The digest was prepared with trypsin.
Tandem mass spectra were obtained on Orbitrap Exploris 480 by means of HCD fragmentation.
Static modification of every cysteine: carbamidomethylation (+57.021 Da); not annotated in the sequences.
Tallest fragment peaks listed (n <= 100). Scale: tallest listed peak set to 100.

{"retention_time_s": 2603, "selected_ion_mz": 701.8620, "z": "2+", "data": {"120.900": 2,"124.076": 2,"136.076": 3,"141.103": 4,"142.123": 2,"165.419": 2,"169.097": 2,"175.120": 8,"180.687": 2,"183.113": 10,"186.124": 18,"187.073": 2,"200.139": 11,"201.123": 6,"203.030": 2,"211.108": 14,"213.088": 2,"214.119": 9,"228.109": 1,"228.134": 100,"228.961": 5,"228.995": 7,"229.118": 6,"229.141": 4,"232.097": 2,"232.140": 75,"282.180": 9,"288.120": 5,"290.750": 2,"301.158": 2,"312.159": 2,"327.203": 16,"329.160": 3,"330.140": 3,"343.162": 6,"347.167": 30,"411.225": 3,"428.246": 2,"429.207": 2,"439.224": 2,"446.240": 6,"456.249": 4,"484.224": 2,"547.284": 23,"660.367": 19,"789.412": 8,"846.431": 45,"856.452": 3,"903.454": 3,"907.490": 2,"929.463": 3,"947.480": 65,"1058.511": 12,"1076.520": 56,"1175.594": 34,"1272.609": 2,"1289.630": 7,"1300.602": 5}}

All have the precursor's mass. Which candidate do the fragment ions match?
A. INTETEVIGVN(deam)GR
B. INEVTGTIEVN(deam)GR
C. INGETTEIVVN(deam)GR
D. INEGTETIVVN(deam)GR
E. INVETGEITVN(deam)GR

INVETGEITVN(deam)GR, listed as E.

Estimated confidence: 99%
Assignments:
| m/z | ion |
|---|---|
| 175.120 | y1 |
| 183.113 | internal TV-H2O |
| 186.124 | internal NV-CO |
| 187.073 | internal GE |
| 200.139 | a2 |
| 201.123 | internal TV |
| 211.108 | b2-NH3 |
| 214.119 | internal NV |
| 228.134 | b2 |
| 229.118 | internal VE |
| 232.140 | y2 |
| 288.120 | internal ETG |
| 327.203 | b3 |
| 330.140 | y3-NH3 |
| 343.162 | internal NVE |
| 347.167 | y3 |
| 429.207 | y4-NH3 |
| 439.224 | b4-NH3 |
| 446.240 | y4 |
| 456.249 | b4 |
| 547.284 | y5 |
| 660.367 | y6 |
| 789.412 | y7 |
| 846.431 | y8 |
| 929.463 | y9-H2O |
| 947.480 | y9 |
| 1058.511 | y10-H2O |
| 1076.520 | y10 |
| 1175.594 | y11 |
| 1272.609 | y12-NH3 |
| 1289.630 | y12 |